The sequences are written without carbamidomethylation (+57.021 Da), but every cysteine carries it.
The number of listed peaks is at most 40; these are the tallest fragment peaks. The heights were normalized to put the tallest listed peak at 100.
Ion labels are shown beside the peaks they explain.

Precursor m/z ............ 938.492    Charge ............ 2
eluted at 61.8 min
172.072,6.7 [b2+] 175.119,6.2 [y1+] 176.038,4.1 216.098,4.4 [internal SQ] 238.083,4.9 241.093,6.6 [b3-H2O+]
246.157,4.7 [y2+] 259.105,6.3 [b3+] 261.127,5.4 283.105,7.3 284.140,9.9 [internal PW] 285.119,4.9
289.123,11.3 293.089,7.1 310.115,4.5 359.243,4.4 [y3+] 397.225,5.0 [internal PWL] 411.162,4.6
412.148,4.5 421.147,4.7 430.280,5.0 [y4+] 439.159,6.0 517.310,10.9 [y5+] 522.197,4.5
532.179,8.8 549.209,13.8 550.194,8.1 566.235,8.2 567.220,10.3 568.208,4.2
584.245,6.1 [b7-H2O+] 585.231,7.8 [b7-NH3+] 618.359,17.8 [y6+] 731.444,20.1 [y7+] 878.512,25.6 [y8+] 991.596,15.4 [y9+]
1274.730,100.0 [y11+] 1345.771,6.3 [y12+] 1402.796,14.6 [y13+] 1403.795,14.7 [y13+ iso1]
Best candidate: GNSSQGAPWLFLTSALAR
Conf.: 99%
Formula: C84H130N24O25; Theoretical neutral mass: 1874.9639 Da; Intensity explained: 70%; Species: Homo sapiens; Stretches of unproven order: G1-N2, S4-Q5, P8-W9

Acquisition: The origin of the sample is Homo sapiens. Acquired with HCD fragmentation.